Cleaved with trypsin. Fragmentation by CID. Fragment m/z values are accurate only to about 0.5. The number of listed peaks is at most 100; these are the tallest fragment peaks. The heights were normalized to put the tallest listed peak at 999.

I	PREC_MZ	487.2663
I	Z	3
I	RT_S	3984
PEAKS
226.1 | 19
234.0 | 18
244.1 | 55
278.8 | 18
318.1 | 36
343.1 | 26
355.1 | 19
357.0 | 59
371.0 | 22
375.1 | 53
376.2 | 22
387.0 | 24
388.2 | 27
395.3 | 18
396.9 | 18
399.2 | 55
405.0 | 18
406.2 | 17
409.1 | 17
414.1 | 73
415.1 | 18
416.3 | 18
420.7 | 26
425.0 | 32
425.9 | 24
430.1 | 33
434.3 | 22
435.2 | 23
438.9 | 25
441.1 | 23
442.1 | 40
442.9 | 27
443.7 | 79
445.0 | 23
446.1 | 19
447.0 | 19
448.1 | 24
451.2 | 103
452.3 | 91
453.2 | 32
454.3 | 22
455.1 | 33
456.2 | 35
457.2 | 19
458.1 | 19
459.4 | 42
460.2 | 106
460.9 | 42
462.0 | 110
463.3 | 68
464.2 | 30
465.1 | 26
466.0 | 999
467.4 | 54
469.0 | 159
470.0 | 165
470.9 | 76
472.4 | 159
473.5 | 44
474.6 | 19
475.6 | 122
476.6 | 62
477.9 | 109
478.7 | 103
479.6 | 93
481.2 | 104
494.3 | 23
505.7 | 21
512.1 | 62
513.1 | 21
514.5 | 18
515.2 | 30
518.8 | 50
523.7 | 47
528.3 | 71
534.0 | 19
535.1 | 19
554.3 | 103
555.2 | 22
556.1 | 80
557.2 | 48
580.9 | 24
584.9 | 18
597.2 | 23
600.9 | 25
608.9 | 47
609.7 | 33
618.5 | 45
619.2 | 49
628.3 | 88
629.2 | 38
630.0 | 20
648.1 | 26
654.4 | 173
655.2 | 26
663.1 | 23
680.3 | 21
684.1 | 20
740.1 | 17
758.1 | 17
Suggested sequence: GFSLEELQAAGIPK, probability 90%
Modified residues: none
Molecular formula: C66H106N16O21
Mass error: +3.6 ppm
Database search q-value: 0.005
Observed mass: 1458.777 Da
Interpreted peaks: 244.1 y(2)+; 357.0 y(3)+; 414.1 y(4)+; 556.1 y(6)+; 628.3 y(12)++; 663.1 b(6)+; 481.2 parent-H2O+++; 415.1 y(4)+ isotope